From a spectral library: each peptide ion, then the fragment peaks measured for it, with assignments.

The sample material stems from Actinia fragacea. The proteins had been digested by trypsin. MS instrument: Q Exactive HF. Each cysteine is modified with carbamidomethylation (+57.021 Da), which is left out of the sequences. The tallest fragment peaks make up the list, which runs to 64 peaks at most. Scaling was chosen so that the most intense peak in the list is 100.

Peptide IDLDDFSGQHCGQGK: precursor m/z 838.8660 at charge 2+
(958.411,100) "y9"|(229.117,82) "b2"|(871.381,60) "y8"|(686.301,49) "y6"|
(344.144,47) "internal DLD"|(549.243,47) "y5"|(201.123,46) "a2"|(204.133,46) "y2"|
(498.253,44)|(724.812,43) "y13^2"|(518.237,39)|(668.269,37) "y12^2"|
(1220.508,35) "y11"|(389.212,33) "y4"|(1105.481,33) "y10"|(459.171,32) "internal DLDD"|
(1336.533,32) "y12 13C"|(1335.525,31) "y12"|(782.824,29) "y14^2 13C"|(782.323,26) "y14^2"|
(610.756,25) "y11^2"|(147.112,22) "y1"|(120.080,21) "Imm-F"|(129.102,21) "y1-H2O"|
(553.242,19) "y10^2"|(550.212,16)|(830.357,14) "precursor-NH3^2"|(1318.514,14) "y12-NH3"|
(793.363,13)|(110.071,13) "Imm-H"|(1100.494,12)|(829.862,12) "precursor-H2O^2"|
(821.361,12)|(949.416,12)|(606.235,12)|(457.228,12) "b4"|
(758.923,11)|(797.340,11) "y7-NH3"|(183.112,11)|(179.048,11)|
(730.835,10)|(1474.594,10)|(398.164,10)|(572.253,10) "b5"|
(101.071,10) "Imm-Q"|(378.128,10) "internal DDF"|(941.387,10) "y9-NH3"|(1563.640,9) "y14"|
(186.123,9) "y2-H2O"|(755.273,9)|(331.162,9)|(346.116,9) "internal CGQ"|
(284.123,9)|(1203.483,8) "y11-NH3"|(1448.605,8) "y13"|(136.075,8)|
(940.400,8) "y9-H2O"|(578.241,8)|(1129.481,8)|(342.201,8) "b3"|
(1017.366,7)|(557.243,7)|(242.149,7)|(1459.667,7)
Confidence: 99%

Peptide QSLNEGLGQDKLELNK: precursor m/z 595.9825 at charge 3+
(263.105,100)|(129.102,81) "y1-H2O"|(201.122,42)|(243.133,41)|
(147.112,39) "y1"|(120.080,37)|(344.196,32)|(143.117,31)|
(110.071,31)|(136.075,30)|(101.071,27) "a1"|(173.127,27)|
(229.117,26)|(130.086,24) "y1-NH3"|(607.837,24) "y11^2"|(276.133,23)|
(589.976,23) "precursor-H2O^3"|(215.138,22)|(261.154,22) "y2"|(231.111,21)|
(244.092,20)|(249.122,19)|(1044.562,19) "y9"|(102.055,19) "Imm-E"|
(226.117,18)|(410.173,18)|(213.122,17)|(217.081,17)|
(611.272,17) "b6-H2O"|(522.784,17) "y9^2"|(284.159,17)|(171.112,16)|
(216.097,15) "b2"|(171.075,15)|(228.133,14) "internal GLG"|(616.363,14) "y5"|
(286.138,13)|(199.071,13) "b2-NH3"|(301.113,13) "internal NEG"|(244.127,13) "y2-NH3"|
(503.279,12) "y4"|(381.175,12)|(672.359,12) "y12^2"|(859.480,11) "y7"|
(198.086,11) "b2-H2O"|(483.289,11)|(175.118,11)|(197.127,11)|
(724.356,10) "b7-H2O"|(791.348,10)|(187.107,10)|(374.237,10) "y3"|
(186.086,10)|(116.070,10)|(729.376,10) "y13^2"|(126.054,9)|
(260.105,9)|(370.206,9)|(261.089,9)|(169.133,9)|
(330.164,9)|(183.112,9)|(491.247,9)|(266.148,8)
Confidence: 99%

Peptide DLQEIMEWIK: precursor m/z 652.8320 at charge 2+
(201.122,100) "a2"|(706.355,36) "y5"|(948.480,33) "y7"|(101.071,30) "Imm-Q"|
(819.439,27) "y6"|(229.117,25) "b2"|(529.768,20) "y8-H2O^2"|(147.112,19) "y1"|
(446.274,19) "y3"|(120.080,18)|(575.316,16) "y4"|(258.107,15) "internal QE"|
(1076.537,14) "y8"|(1059.513,13) "y8-NH3"|(186.087,12)|(136.075,12)|
(486.218,11) "b4"|(260.196,11) "y2"|(357.175,11) "b3"|(261.089,10) "internal ME"|
(447.167,10) "internal MEW"|(230.076,9)|(159.091,8) "Imm-W"|(1005.570,7)|
(858.498,7)|(129.102,7) "y1-H2O"|(130.086,7) "y1-NH3"|(183.112,7)|
(503.213,6) "internal EIME"|(241.081,6)|(354.164,6)|(374.172,6) "internal EIM"|
(560.250,6) "internal IMEW"|(246.143,6)|(614.246,6)|(272.174,5) "internal WI-CO"|
(729.454,5)|(316.127,5) "internal EW"|(211.106,5) "b2-H2O"|(242.149,5) "internal LQ"|
(689.293,5)|(485.204,4)|(494.272,4)|(104.053,4) "Imm-M"|
(371.192,4) "internal LQE"|(930.468,4) "y7-H2O"|(326.170,4)|(243.133,4) "internal EI"|
(1058.524,4) "y8-H2O"|(141.102,4)|(814.884,3)|(557.304,3) "y4-H2O"|
(631.267,3)|(799.335,3)|(331.115,3)|(182.080,3)|
(102.055,3) "Imm-E"|(613.261,3)|(240.096,3) "internal QE-H2O"|(228.133,3)|
(800.326,3)|(300.171,3) "internal WI"|(215.138,3) "internal EI-CO"|(763.359,3)
Confidence: 99%

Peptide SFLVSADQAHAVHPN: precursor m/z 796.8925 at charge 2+
(235.107,100) "b2"|(348.190,77) "b3"|(230.112,64) "y2"|(1146.520,55) "y11"|
(244.092,35) "internal DQ"|(207.112,35) "a2"|(431.158,28)|(430.154,27)|
(400.196,26)|(780.357,26)|(1079.526,25)|(312.190,24)|
(129.102,23)|(244.128,23)|(578.224,23)|(413.238,22)|
(917.414,20)|(315.128,20) "internal ADQ"|(573.764,19) "y11^2"|(525.232,19)|
(373.169,19) "internal VSAD"|(110.071,19) "Imm-H"|(1059.489,18) "y10"|(120.081,17) "Imm-F"|
(674.331,17) "y6"|(677.294,17)|(355.159,15)|(1226.610,15) "b12"|
(537.274,14) "y5"|(136.075,13)|(171.112,13) "internal AV"|(1246.587,13) "y12 13C"|
(401.164,13)|(615.295,13)|(402.233,12)|(199.107,12)|
(623.298,12) "y12^2"|(1245.585,12) "y12"|(334.137,11)|(303.772,11)|
(550.228,11)|(759.344,11)|(229.154,11)|(993.501,11)|
(693.330,10)|(992.499,10)|(1016.485,10)|(367.171,10) "y3"|
(856.402,10) "y8-NH3"|(447.258,10) "b4"|(1363.675,10) "b13"|(679.841,9) "y13^2"|
(1127.548,9) "b11"|(610.248,9)|(175.119,9)|(294.179,9)|
(395.227,9)|(147.112,8)|(235.119,8) "internal HP"|(187.106,8) "internal VS"|
(472.234,8)|(369.174,8)|(988.457,8) "y9"|(695.315,8)
Confidence: 99%

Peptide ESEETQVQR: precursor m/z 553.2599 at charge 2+
(631.348,100) "y5"|(422.212,69)|(102.055,64) "a1"|(760.390,58) "y6"|
(303.176,57) "y2"|(402.244,53) "y3"|(530.301,51) "y4"|(110.071,42)|
(266.123,42)|(175.118,37) "y1"|(199.070,36) "b2-H2O"|(889.431,34) "y7"|
(171.075,27)|(394.217,26)|(189.086,24) "a2"|(328.112,23) "b3-H2O"|
(477.254,22)|(285.153,22)|(241.080,21) "internal EE-H2O"|(310.102,19)|
(217.081,17) "b2"|(259.091,17) "internal EE"|(742.380,17) "y6-H2O"|(129.102,15)|
(249.097,15)|(286.149,13) "y2-NH3"|(525.257,12)|(126.054,12)|
(155.092,12)|(513.274,12) "y4-NH3"|(181.060,12)|(230.112,12) "internal TQ"|
(323.146,12)|(976.462,10) "y8"|(130.049,9)|(213.086,9) "internal ET-H2O"|
(876.434,9)|(871.420,8) "y7-H2O"|(457.152,8) "b4-H2O"|(282.107,8)|
(341.142,8)|(614.323,7) "y5-NH3"|(508.231,7)|(540.191,7)|
(101.071,7) "Imm-Q"|(195.075,7)|(558.198,7) "b5-H2O"|(147.112,7)|
(119.081,6)|(853.413,6)|(342.127,6)|(324.117,6)|
(210.659,6)|(346.123,6) "b3"|(743.373,6)|(535.242,5)|
(231.096,5) "internal ET"|(248.113,5)|(522.180,5)|(518.215,5)|
(536.228,5)|(385.217,5) "y3-NH3"|(154.049,5)|(185.091,4)
Confidence: 99%